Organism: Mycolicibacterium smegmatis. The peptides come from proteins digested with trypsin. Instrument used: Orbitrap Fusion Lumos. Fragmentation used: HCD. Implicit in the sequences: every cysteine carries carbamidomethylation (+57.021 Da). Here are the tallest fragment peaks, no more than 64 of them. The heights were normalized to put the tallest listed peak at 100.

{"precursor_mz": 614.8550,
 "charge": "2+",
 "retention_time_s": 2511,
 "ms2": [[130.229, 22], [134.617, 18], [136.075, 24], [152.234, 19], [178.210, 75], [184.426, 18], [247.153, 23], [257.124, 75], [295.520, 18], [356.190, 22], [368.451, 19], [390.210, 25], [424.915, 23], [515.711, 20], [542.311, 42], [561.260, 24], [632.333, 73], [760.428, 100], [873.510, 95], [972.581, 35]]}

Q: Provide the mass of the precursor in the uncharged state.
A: 1227.695 Da, which is the difference m/z − 1.00728 multiplied by 2.

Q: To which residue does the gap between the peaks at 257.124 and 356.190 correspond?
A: The spacing comes out at 99.066. That corresponds to valine (V), residue mass 99.068.

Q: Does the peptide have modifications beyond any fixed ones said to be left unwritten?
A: Negative.

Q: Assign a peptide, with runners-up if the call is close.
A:
- AGQVLKEIQSR, 0.99

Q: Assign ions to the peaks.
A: 257.124 is b3, 356.190 is b4, 390.210 is y3, 542.311 is y9-NH3^2+, 632.333 is y5, 760.428 is y6, 873.510 is y7, 972.581 is y8

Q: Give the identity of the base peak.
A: Assignment for m/z 760.428: y6, i.e. the last 6 residues (KEIQSR), charge 1+.

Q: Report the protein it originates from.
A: UvrABC system protein A (uvrA, A0QYW4), residues 467 to 477.

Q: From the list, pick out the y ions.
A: y3, y5, y6, y7 and y8.

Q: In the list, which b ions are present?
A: b3 and b4.